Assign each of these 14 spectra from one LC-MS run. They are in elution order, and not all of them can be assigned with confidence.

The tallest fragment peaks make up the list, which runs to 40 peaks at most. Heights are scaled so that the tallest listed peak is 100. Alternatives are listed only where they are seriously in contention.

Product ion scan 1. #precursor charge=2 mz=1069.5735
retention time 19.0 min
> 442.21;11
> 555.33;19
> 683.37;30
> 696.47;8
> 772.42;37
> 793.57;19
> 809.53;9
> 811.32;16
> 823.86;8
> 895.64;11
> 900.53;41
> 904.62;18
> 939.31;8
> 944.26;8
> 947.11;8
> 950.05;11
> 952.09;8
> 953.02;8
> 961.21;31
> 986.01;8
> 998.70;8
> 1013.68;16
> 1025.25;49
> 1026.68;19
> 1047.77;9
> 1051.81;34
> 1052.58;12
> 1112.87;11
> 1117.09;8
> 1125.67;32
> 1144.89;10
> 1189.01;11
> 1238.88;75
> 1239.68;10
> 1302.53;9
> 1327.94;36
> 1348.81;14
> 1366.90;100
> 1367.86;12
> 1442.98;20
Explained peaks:
1366.90,b12
1238.88,b11
1025.25,b18^2+
900.53,y8
772.42,y7
1327.94,y12
1125.67,b10
961.21,b17^2+
1442.98,y13
1026.68,b9
793.57,b7-18
904.62,b16^2+
811.32,b7
1013.68,y9
1348.81,b12-18
1367.86,b12 isotope
1112.87,y10
950.05,y17^2+
1239.68,b11 isotope
696.47,b6
952.09,b17-18^2+
998.70,a9
Peptide matches:
- [Gln->pyro-Glu]-QKNTLKDSQVLKPNTEIQA (99%)
Organism: Mesomycoplasma hyopneumoniae
Order taken from the database: Q1-K2, N3-K6, S8-Q9, P13-E16

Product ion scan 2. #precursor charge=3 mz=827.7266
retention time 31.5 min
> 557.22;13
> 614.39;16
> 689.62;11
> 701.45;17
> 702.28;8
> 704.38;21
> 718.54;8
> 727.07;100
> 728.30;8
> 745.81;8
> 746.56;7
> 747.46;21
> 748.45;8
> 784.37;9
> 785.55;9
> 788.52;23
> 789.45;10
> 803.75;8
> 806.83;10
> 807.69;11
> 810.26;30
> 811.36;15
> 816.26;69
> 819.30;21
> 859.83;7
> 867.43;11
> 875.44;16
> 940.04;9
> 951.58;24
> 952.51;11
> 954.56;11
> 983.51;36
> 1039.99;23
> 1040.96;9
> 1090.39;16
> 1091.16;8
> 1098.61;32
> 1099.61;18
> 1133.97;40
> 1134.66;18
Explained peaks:
727.07,y18^3+
1133.97,y19^2+
810.26,y13^2+
747.46,y6 or b13^2+
875.44,y7
1090.39,y18^2+
689.62,y11^2+
803.75,b14^2+
745.81,y12^2+
Peptide matches:
- NTSTLSEEEINKM[Oxidation]IQEAEENR (90%)
Organism: Mesomycoplasma hyopneumoniae
Order taken from the database: N1-T2, T4-E8, N11-I14, Q15-R21

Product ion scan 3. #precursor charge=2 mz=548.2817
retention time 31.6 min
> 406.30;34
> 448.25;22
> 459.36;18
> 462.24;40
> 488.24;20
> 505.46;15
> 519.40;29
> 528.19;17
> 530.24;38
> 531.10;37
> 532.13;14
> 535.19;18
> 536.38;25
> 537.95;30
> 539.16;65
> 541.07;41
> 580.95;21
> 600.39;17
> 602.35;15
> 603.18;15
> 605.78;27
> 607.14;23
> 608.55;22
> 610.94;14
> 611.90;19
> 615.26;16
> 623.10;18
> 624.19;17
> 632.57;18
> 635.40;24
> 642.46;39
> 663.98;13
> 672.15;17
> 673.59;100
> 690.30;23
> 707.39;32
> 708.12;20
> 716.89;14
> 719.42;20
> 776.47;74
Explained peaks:
776.47,y7
539.16,parent-18^2+
462.24,y8^2+
406.30,y3
519.40,y4
719.42,y6
632.57,y5
Peptide matches:
- DGFGSLIMQK (99%)
Organism: Mesomycoplasma hyopneumoniae
Order taken from the database: D1-G2, M8-K10

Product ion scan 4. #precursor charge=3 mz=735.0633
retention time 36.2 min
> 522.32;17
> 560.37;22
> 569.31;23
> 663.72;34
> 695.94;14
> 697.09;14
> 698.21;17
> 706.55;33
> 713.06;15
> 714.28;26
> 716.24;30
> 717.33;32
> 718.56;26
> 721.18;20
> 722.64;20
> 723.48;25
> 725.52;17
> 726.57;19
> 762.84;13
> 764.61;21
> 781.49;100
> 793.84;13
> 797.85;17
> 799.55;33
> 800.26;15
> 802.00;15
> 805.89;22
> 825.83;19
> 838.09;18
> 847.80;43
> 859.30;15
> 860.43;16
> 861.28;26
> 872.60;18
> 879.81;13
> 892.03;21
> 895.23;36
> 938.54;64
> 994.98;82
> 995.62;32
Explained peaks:
781.49,y13^2+
994.98,y17^2+
938.54,y16^2+
895.23,y15^2+
663.72,y17^3+
560.37,y9^2+
838.09,y14^2+
793.84,b14^2+
Peptide matches:
- LTLSNLVNNDPNYKIEDLK (90%)
Organism: Mesomycoplasma hyopneumoniae
Order taken from the database: L1-T2, V7-D10, P11-K14, I15-K19

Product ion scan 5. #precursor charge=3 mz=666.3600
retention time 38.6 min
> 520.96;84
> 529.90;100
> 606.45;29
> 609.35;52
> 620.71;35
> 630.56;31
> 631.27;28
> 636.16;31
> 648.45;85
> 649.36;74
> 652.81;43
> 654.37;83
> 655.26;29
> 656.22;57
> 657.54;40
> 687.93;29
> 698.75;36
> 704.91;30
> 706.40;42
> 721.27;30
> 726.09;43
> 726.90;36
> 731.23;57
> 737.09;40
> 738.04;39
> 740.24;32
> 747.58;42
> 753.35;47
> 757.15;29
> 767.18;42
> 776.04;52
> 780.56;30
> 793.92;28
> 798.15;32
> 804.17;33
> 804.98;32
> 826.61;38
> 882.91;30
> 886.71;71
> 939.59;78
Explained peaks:
529.90,y10^2+
939.59,b9
826.61,b8
757.15,y15^2+
Peptide matches:
- KLEIGGVEIPDLNTQAGSR (80%)

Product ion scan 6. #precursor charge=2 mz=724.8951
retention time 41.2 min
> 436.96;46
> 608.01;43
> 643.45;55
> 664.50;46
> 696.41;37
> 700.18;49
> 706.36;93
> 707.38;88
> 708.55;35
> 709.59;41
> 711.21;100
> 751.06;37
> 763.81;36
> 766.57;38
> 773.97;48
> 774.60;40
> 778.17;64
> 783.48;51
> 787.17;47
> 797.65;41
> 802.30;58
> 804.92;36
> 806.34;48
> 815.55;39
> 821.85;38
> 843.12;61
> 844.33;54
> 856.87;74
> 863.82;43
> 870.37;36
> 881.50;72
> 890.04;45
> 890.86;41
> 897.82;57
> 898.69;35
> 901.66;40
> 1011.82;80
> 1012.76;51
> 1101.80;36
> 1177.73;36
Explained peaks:
711.21,y5
881.50,y7
608.01,y10^2+
1101.80,y9
1177.73,b10
Peptide matches:
- AYLGYGLYYIPR (90%)
Organism: Mesomycoplasma hyopneumoniae
Order taken from the database: A1-Y2, G4-Y5, G6-L7, Y8-I10, P11-R12

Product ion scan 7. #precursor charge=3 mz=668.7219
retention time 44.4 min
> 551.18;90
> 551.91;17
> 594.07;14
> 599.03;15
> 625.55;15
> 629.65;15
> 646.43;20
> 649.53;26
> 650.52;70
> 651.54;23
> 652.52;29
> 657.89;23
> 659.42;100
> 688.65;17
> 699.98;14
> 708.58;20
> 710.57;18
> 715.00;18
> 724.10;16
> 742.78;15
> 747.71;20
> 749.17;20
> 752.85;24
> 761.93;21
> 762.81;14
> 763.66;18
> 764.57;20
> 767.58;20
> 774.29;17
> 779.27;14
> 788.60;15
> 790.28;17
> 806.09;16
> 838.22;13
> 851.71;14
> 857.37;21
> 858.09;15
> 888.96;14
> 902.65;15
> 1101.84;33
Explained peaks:
650.52,y11^2+
764.57,y13^2+
715.00,y12^2+
774.29,b13^2+
902.65,y15^2+
594.07,y10^2+
838.22,y14^2+
Peptide matches:
- VTEFVEIKPYVQLGLIR (90%)
Organism: Mesomycoplasma hyopneumoniae
Order taken from the database: V1-T2, K8-L13, G14-R17

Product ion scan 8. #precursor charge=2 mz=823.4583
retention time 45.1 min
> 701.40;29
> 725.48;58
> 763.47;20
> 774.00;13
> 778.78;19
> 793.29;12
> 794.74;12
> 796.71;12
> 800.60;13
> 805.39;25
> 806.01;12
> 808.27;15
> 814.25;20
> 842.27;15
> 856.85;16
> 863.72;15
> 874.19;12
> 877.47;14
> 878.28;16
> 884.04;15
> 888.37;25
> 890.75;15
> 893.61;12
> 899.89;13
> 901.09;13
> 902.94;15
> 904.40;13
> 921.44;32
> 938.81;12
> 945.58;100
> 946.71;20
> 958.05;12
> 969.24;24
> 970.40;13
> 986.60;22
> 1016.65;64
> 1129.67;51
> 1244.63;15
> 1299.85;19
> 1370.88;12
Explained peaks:
945.58,y8
1016.65,y9
725.48,y6
1129.67,y10
921.44,b9
701.40,b7
946.71,y8 isotope
1299.85,y12
1244.63,b12
904.40,b9-17
1370.88,y13
Peptide matches:
- M[Oxidation]QAGILAGYPLINLR (99%)
Organism: Mesomycoplasma hyopneumoniae
Order taken from the database: M1-Q2, G4-I5, G8-Y9, P10-I12, N13-R15

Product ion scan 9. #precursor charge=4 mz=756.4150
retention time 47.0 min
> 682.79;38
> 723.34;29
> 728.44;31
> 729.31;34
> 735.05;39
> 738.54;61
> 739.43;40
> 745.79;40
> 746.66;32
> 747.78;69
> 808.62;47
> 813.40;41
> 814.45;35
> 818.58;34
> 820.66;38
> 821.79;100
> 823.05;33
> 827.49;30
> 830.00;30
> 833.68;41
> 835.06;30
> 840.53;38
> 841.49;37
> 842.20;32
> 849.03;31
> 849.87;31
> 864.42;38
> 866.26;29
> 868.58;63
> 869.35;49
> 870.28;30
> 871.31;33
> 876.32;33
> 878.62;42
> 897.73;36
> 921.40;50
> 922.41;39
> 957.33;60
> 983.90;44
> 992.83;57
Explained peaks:
821.79,y15^2+
957.33,y18^2+
992.83,y19^2+
Peptide matches:
- VLDKENIQVAASLFQLHGISATNIALEK (90%)
Organism: Mesomycoplasma hyopneumoniae
Order taken from the database: V1-V9, A11-L13, F14-K28

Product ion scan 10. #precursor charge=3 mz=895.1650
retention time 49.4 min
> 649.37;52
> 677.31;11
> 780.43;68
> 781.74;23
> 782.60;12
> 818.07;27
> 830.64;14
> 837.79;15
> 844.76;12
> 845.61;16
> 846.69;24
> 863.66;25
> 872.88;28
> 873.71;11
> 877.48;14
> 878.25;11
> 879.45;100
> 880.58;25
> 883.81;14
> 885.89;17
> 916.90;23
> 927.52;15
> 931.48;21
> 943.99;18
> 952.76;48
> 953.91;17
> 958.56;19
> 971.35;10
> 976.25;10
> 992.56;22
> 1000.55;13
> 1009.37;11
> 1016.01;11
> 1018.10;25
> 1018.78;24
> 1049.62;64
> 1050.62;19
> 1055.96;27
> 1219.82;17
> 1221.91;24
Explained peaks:
879.45,y7
780.43,y6
1049.62,y9
649.37,y5
952.76,b20^2+
818.07,b17^2+
1055.96,y21^2+
880.58,y7 isotope
863.66,y17^2+
1018.10,b21^2+ or y20-18^2+
1221.91,y24^2+
846.69,b18^2+
992.56,y8
958.56,b9
1050.62,y9 isotope
1219.82,y11
927.52,y18^2+
Peptide matches:
- LQFNAGQAKPGPALAGLGIVMPEFTR (90%)
Organism: Mesomycoplasma hyopneumoniae
Order taken from the database: L1-Q2, F3-A5, G6-A8, P10-A15, G16-L17, P22-R26

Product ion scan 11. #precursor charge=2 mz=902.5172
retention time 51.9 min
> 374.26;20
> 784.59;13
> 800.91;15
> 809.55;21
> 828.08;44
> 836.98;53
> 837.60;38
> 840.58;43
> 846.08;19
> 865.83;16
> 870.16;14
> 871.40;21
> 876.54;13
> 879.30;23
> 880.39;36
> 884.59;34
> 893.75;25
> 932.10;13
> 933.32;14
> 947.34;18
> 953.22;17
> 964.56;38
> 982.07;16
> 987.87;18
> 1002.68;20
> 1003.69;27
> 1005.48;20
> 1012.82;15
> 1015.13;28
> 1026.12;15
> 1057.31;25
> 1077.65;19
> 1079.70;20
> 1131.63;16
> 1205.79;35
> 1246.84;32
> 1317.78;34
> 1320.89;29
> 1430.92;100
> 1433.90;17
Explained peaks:
1430.92,b13
836.98,b15^2+
840.58,b8
964.56,y8
1205.79,y10
1317.78,b12
1246.84,b11
1320.89,y11
1003.69,b9
893.75,parent-18^2+
809.55,y14^2+
374.26,y3
1077.65,y9
1433.90,y12
1131.63,b10
784.59,y7-17
Peptide matches:
- SVAIIDKIYQDAIKNI (99%)
Organism: Mesomycoplasma hyopneumoniae
Order taken from the database: S1-V2, A3-I4, K14-N15

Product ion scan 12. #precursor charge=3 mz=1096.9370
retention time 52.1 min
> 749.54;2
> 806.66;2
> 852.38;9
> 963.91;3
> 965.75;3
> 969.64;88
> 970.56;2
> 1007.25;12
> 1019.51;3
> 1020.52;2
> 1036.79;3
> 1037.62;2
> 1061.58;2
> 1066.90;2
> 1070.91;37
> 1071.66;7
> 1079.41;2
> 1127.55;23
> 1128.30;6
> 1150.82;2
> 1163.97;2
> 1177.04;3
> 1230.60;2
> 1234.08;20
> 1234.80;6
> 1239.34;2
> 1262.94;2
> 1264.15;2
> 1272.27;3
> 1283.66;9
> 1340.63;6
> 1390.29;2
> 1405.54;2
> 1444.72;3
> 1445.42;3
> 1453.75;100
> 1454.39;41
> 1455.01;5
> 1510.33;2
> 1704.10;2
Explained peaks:
1453.75,y28^2+
1070.91,y21^2+
1127.55,y22^2+
1234.08,y24^2+
1007.25,y29^3+
852.38,y17^2+
1283.66,y25^2+
1340.63,y26^2+
1019.51,b10-17
965.75,y19^2+
1036.79,b10
1177.04,y23^2+
1020.52,b10-17 isotope
1037.62,b10 isotope
Peptide matches:
- GNVIPENVNVLPINIPIGTQFSHAAGIAYAAK (90%)
Organism: Mesomycoplasma hyopneumoniae
Order taken from the database: G1-V3, P5-E6, P12-I13, N14-I15, P16-K32

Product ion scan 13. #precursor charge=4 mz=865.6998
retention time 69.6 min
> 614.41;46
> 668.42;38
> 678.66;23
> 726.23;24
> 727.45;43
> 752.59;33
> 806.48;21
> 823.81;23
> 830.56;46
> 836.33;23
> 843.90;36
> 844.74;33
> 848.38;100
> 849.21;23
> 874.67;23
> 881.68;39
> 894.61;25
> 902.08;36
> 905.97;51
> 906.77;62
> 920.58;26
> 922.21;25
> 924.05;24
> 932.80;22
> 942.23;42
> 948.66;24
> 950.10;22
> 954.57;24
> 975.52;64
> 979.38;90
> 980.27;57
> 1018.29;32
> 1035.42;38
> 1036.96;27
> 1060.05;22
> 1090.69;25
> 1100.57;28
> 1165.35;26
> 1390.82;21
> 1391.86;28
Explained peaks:
979.38,y16^2+
905.97,y15^2+
614.41,y5
727.45,y6
1035.42,y17^2+
668.42,b7
1100.57,y18^2+
678.66,y11^2+
836.33,b9-18
1390.82,b13
Peptide matches:
- LALAEAVADYDEEIFNNLLEEKEILPEQLK (90%)
Organism: Mesomycoplasma hyopneumoniae
Order taken from the database: L1-V7, A8-E12, N16-L19, E20-I24, P26-K30

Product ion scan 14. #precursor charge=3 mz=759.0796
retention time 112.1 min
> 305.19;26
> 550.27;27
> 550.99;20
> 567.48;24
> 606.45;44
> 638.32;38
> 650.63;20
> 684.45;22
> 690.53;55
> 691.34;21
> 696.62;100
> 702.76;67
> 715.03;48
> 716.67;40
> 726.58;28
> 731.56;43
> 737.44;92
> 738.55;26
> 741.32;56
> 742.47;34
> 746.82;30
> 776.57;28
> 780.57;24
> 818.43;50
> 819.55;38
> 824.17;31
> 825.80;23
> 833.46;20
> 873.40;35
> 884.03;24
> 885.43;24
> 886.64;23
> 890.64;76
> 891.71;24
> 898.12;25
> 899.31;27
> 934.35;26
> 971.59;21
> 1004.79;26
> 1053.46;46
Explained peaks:
737.44,b7
890.64,y9
1053.46,y20^2+
606.45,y6
638.32,b6
726.58,y14^2+
776.57,y8
305.19,y3
1004.79,y19^2+
738.55,b7 isotope
891.71,y9 isotope
884.03,y17^2+
684.45,b13-18^2+
971.59,b9 or y10-18
Peptide matches:
- GLPQIEVSFSIDVNGITTVSAK (99%)
Organism: Mesomycoplasma hyopneumoniae
Order taken from the database: G1-L2, Q4-I5, F9-V13, G15-I16, T17-V19, S20-K22

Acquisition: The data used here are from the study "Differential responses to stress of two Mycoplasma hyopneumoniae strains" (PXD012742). The study covers Mesomycoplasma hyopneumoniae J and Mesomycoplasma hyopneumoniae 7448. The study compares proteome responses to heat and oxidative stress between a pathogenic (7448) and a non-pathogenic (J) strain of Mycoplasma hyopneumoniae. Cultures of each strain were grown under control or stress conditions, with biological replicates each analysed twice by LC-MS/MS. Recorded for this sample: strain: 7448; treatment: control (no stress). Digestion was done with trypsin. MS/MS on LTQ Orbitrap Elite, fragmentation by CID. Low-resolution MS/MS; allow 0.5 m/z on fragment masses.